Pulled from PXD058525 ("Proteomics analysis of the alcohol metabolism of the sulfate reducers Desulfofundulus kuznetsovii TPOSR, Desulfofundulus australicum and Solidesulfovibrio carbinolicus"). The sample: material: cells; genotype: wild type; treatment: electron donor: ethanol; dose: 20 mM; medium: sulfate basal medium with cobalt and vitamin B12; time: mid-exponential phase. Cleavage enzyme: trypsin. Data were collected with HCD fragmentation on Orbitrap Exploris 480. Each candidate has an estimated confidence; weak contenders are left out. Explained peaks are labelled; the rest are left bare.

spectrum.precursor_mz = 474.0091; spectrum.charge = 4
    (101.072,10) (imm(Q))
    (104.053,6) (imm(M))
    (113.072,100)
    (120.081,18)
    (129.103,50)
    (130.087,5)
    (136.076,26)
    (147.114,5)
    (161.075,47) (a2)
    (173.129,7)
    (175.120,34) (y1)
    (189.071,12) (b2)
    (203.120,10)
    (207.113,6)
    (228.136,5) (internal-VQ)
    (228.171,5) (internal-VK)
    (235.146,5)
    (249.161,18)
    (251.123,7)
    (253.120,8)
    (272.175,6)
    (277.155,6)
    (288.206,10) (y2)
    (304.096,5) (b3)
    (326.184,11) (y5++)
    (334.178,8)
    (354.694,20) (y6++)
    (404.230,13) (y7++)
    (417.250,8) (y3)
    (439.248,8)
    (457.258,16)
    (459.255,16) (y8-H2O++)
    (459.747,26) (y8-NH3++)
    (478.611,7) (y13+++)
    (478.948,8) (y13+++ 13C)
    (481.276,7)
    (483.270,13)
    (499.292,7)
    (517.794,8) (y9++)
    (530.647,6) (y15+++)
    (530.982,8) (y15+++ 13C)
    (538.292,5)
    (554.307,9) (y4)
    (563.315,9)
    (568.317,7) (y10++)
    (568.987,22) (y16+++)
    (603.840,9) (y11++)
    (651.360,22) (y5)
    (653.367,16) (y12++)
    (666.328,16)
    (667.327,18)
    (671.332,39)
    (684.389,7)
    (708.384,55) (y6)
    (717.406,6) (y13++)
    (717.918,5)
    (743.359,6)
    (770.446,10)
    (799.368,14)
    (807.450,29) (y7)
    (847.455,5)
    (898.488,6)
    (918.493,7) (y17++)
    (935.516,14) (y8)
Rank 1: GMDGVKVATVQVGPHELR (prob. 0.99)
PTMs: none; Molecular formula: C81H137N25O25S; Error: +7.1 ppm; Protein match: NADH:ubiquinone oxidoreductase (C3Y92_00840, A0A4V0YQC9); Location: 462-479; Residues the ladder does not order: G4-V5